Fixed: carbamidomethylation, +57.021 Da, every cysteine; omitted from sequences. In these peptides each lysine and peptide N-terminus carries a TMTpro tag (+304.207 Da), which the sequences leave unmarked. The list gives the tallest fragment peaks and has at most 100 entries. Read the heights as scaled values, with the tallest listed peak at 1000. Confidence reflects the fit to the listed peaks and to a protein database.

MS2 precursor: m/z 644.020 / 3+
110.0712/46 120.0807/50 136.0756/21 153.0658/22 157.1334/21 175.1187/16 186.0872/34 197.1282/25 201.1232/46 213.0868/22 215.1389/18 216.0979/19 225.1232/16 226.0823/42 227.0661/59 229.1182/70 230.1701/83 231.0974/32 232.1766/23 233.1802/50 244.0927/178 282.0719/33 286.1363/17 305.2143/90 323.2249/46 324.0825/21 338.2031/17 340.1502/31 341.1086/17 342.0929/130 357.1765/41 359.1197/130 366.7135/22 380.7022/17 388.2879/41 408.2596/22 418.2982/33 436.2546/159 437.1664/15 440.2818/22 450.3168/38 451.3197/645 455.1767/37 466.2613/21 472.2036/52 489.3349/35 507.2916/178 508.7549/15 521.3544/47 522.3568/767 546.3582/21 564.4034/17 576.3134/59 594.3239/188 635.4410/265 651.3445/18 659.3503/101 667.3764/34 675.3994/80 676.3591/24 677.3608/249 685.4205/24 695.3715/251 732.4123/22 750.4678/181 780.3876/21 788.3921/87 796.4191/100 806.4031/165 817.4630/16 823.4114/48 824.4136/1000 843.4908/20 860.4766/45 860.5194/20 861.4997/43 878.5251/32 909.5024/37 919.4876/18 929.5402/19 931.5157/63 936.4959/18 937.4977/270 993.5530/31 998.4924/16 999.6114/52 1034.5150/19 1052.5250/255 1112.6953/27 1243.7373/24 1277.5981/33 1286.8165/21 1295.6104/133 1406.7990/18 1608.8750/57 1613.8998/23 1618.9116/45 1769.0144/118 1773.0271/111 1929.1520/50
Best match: MASTELDQDLAK, probability 0.99
Theoretical neutral mass: 1929.0374 Da; Matched intensity: 71%; Backbone bonds with an ion: 11 of 11; From protein: Neurofascin (Nfasc, P97685); Organism: Rattus norvegicus; Neutral mass: 1929.038 Da; Order not fixed by the main ion series: none
Peaks accounted for:
201.12 int LD-CO
213.09 int TE-H2O
216.10 int DQ-CO
229.12 int LD
231.10 int TE
244.09 int DQ
305.21 intact tag
357.18 int LDQ
359.12 int DQD
408.26 a1+
436.25 b1+
451.32 y1+
472.20 int LDQD
507.29 b2+
522.36 y2+
576.31 b3-H2O+
594.32 b3+
635.44 y3+
667.38 a4+
677.36 b4-H2O+
695.37 b4+
750.47 y4+
796.42 a5+
806.40 b5-H2O+
824.41 b5+
860.52 y5-H2O+
861.50 y5-NH3+
878.53 y5+
909.50 a6+
919.49 b6-H2O+
937.50 b6+
993.55 y6+
1034.52 b7-H2O+
1052.53 b7+
1277.60 b9-H2O+
1295.61 b9+

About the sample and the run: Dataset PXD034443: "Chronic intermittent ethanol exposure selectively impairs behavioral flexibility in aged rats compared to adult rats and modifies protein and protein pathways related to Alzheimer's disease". This sample is of Rattus norvegicus origin. Conditions of this sample: material: hippocampus; time: young adult (8 weeks old at start); tmt mix: ethanol gavage and water gavage rats; fraction: 20. Cleaved with trypsin. Acquired on Q Exactive HF.